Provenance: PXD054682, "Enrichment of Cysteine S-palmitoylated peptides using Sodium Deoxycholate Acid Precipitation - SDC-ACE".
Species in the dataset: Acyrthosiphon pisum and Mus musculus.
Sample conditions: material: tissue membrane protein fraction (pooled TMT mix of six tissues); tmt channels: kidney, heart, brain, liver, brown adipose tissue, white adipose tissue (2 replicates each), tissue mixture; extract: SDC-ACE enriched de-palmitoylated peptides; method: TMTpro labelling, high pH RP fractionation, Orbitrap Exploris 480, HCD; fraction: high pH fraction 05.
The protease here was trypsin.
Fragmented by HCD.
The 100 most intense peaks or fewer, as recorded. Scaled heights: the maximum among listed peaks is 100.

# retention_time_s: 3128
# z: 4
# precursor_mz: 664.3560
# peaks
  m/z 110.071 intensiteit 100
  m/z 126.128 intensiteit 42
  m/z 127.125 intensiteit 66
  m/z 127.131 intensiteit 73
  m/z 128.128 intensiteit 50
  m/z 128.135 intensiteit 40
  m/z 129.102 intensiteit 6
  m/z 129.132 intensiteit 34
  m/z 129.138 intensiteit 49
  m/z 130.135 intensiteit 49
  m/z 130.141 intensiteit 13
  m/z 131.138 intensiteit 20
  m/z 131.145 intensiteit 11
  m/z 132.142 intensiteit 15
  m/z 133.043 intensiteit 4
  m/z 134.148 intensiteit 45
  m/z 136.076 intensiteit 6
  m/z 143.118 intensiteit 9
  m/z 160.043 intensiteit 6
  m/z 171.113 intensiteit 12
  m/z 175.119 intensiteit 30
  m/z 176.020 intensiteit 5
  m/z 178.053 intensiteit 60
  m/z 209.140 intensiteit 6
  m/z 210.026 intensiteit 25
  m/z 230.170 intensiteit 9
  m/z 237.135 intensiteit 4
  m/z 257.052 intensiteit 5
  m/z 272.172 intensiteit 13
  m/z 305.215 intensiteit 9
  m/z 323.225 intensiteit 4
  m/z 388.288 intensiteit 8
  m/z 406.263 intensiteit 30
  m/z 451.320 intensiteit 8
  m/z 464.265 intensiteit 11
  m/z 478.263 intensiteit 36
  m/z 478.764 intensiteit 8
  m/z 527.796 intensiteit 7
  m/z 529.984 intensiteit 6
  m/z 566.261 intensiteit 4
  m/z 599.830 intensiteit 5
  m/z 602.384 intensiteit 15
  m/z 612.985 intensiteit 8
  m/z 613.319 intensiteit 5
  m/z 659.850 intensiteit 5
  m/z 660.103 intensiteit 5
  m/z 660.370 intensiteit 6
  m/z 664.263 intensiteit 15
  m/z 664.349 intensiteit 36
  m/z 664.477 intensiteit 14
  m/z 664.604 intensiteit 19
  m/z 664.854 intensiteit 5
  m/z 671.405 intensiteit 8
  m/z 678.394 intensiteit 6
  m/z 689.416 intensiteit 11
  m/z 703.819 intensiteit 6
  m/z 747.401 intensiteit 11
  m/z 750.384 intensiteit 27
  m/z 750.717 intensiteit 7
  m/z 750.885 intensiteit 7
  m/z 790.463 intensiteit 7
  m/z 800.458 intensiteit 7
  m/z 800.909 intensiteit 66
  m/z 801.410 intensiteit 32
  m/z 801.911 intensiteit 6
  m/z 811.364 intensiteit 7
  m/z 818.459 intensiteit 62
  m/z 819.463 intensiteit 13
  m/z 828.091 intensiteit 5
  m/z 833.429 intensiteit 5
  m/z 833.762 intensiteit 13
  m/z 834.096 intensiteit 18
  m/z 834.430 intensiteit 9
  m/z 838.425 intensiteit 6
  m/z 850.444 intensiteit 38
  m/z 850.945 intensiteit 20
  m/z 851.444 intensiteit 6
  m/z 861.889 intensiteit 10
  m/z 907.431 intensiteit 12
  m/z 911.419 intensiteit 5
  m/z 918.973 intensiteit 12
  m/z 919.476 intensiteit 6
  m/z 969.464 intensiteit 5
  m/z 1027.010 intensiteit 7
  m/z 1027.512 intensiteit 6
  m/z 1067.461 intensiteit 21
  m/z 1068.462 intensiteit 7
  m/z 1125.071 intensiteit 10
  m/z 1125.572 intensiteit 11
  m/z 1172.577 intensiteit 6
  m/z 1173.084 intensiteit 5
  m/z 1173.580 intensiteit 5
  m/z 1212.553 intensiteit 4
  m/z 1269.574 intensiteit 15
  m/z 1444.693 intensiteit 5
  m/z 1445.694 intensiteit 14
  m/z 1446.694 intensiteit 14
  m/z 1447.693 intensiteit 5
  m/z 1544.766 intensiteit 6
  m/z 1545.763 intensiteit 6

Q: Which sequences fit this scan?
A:
  (+304.21)-TPVSEHVTK(+304.21)C(+57.02)C(+57.02)SGSLVER [0.99]

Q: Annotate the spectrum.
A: 110.07: imm(H); 127.13: reporter; 127.13: reporter; 800.91: y11++; 818.46: b5+; 128.13: reporter; 129.14: reporter; 130.14: reporter; 134.15: reporter; 126.13: reporter; 128.14: reporter; 850.44: y12++; 478.26: b6++; 664.35: precursor++++; 129.13: reporter; 801.41: y11++ iso1; 175.12: y1+; 406.26: b1+; 750.38: y10++; 1067.46: y9+; 850.95: y12++ iso1; 131.14: reporter; 664.60: precursor++++ iso1; 602.38: b3+; 132.14: reporter; 819.46: b5+ iso1; 130.14: reporter; 907.43: y8+; 918.97: y13++; 131.15: reporter; 689.42: b4+; 1125.57: y17++ iso1; 747.40: y7+; 1125.07: y17++; 305.22: whole tag; 478.76: b6++ iso1; 612.99: y13+++; 671.41: b4-H2O+; 1068.46: y9+ iso1; 750.89: y10++ iso1; 527.80: b7++; 1027.01: y15++; 790.46: a5+; 919.48: y13++ iso1; 529.98: b9+++; 1027.51: y15++ iso1; 660.37: y6+; 851.44: y12++ iso2; 801.91: y11++ iso2; 209.14: int HV-CO; 660.10: precursor-NH3++++; 664.85: precursor++++ iso2; 659.85: precursor-H2O++++; 613.32: y13+++ iso1; 237.14: int HV; 133.04: imm(C(cam))

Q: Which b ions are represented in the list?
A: b1, b3, b4, b5, b6, b7 and b9.

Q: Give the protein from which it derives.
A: Albumin (Alb, P07724, Mus musculus), residues 491 to 508.